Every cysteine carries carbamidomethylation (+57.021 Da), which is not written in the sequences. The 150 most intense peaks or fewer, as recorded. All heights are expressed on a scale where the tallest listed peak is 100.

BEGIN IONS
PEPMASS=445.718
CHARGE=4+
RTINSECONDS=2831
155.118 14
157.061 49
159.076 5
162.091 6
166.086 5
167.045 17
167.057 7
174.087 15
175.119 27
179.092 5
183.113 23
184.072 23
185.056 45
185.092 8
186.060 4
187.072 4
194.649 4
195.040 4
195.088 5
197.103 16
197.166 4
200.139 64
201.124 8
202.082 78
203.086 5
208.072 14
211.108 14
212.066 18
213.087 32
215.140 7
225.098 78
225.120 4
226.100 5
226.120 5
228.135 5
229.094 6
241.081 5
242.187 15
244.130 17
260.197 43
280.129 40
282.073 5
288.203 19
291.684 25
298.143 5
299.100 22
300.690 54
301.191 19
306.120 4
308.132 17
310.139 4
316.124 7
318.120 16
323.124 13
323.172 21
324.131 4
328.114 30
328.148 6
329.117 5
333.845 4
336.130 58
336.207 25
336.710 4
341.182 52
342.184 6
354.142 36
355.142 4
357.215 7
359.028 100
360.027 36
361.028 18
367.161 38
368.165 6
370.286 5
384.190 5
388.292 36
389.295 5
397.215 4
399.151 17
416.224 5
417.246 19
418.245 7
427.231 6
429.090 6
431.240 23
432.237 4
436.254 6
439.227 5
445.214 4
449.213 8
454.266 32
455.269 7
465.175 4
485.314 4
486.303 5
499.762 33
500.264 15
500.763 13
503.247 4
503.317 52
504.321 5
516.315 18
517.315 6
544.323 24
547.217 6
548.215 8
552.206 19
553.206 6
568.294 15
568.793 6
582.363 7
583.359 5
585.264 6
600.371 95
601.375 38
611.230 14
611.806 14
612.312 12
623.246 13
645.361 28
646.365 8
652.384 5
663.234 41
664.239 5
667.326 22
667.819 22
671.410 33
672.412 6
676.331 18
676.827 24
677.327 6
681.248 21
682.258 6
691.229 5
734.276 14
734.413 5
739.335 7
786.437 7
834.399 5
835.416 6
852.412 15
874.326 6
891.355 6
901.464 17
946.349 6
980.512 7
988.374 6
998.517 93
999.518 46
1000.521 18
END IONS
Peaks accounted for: 260.197 y2, 388.292 y3, 194.649 y3^2, 503.317 y4, 600.371 y5, 300.690 y5^2, 671.410 y6, 336.207 y6^2, 786.437 y7, 901.464 y8, 998.517 y9, 499.762 y9^2, 568.294 y10^2, 611.806 y11^2, 676.331 y12^2, 202.082 b2, 316.124 b3, 242.187 y2-18, 582.363 y5-18, 291.684 y5-18^2, 980.512 y9-18, 667.326 y12-18^2, 667.819 y12-17^2, 184.072 b2-18, 185.056 b2-17, 299.100 b3-17, 174.087 a2, 328.114 internal PDD, 336.130 internal ESH-18, 341.182 internal PDK, 354.142 internal ESH, 357.215 internal DKL, 399.151 internal PDDA, 454.266 internal PDKL, 465.175 internal HPDD, 611.230 internal PDDAPD, 186.060 b2-17 iso1, 203.086 b2 iso1, 301.191 y5^2 iso1, 329.117 internal PDD iso1, 336.710 y6^2 iso1, 342.184 internal PDK iso1, 355.142 internal ESH iso1, 389.295 y3 iso1, 455.269 internal PDKL iso1, 500.264 y9^2 iso1, 500.763 y9^2 iso2, 504.321 y4 iso1, 568.793 y10^2 iso1, 601.375 y5 iso1, 612.312 y11^2 iso1, 672.412 y6 iso1, 676.827 y12^2 iso1, 677.327 y12^2 iso2, 999.518 y9 iso1, 1000.521 y9 iso2
Best hit: SNNIESHPDDAPDKLK (near certain, 99%)
Chemical formula: C74H118N22O29 | Explained intensity: 51% | Backbone bonds with an ion: 13 of 15 | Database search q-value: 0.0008 | Specificity: one end was not made by the enzyme | Residues the ladder does not order: S1-N2, L15-K16

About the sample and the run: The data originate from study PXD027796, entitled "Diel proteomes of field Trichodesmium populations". Peptides were generated by digestion with trypsin. Instrument of acquisition: Q Exactive HF.